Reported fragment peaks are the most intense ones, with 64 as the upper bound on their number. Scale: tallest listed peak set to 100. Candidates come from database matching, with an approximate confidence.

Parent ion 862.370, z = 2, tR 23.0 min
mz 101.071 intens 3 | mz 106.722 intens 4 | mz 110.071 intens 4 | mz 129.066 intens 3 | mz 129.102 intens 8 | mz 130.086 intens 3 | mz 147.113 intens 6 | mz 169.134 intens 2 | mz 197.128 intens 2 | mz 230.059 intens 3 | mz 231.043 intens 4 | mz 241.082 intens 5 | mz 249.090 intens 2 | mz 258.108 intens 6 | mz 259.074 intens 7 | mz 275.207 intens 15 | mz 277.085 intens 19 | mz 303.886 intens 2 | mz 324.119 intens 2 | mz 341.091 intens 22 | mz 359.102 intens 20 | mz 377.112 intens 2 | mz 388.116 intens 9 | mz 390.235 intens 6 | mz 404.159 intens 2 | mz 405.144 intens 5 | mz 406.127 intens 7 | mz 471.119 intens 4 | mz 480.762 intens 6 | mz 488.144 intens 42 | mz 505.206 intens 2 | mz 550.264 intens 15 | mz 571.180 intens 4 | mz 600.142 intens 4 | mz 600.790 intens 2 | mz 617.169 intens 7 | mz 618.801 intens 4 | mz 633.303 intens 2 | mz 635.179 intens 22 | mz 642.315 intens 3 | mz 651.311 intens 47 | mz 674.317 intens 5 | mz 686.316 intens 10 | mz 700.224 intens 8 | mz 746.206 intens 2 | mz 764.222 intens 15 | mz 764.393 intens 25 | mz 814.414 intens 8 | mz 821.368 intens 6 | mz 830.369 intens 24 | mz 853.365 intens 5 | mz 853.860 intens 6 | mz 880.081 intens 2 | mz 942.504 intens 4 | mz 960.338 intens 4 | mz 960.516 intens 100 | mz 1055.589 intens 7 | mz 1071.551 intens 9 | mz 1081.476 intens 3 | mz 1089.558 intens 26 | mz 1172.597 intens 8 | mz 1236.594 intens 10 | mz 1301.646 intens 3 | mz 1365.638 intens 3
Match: C[Pyro-carbamidomethyl]SQEM[Oxidation]EPVITC[Carbamidomethyl]DKK
Reliability: likely, 75%
Other candidates: none in contention
Observed mass: 1722.725 Da
Labelled peaks: y1 147.11; y2 275.21; y3 390.24; y4 550.26; y5 651.31; y6 764.39; y8 960.52; y8^2 480.76; y9 1089.56; y10 1236.59; y10^2 618.80; y11 1365.64; b2 231.04; b3 359.10; b4 488.14; b5 635.18; b6 764.22; b8 960.34; y1-H2O 129.10; y1-NH3 130.09; y5-H2O 633.30; y8-H2O 942.50; y9-H2O 1071.55; y10-CH4SO 1172.60; y11-CH4SO 1301.65; y11-H2O^2 674.32; b3-H2O 341.09; b4-NH3 471.12; b5-CH4SO 571.18; b5-H2O 617.17; b6-CH4SO 700.22; b6-H2O 746.21; p-CH4SO^2 830.37; p-H2O^2 853.37; p-NH3^2 853.86; PV-CO internal 169.13; PV internal 197.13; EM[Oxidation]-CO internal 249.09; QE internal 258.11; EM[Oxidation]-H2O internal 259.07; EM[Oxidation] internal 277.09; TC[Carbamidomethyl]D internal 377.11; EM[Oxidation]E-H2O internal 388.12; C[Carbamidomethyl]DK internal 404.16; QEM[Oxidation] internal 405.14; EM[Oxidation]E internal 406.13; TC[Carbamidomethyl]DK internal 505.21; PVITC[Carbamidomethyl]D internal 686.32; imm Q 101.07

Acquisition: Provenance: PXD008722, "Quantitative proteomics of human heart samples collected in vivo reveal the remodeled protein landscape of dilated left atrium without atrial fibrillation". organism=Homo sapiens. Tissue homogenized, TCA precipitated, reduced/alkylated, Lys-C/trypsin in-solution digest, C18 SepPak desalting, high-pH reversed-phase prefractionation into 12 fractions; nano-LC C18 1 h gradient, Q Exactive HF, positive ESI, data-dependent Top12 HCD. The sample: material: right atrium biopsy; clinical group: mitral valve regurgitation; fraction: 7. enzyme=trypsin. Which fragmentation method? HCD.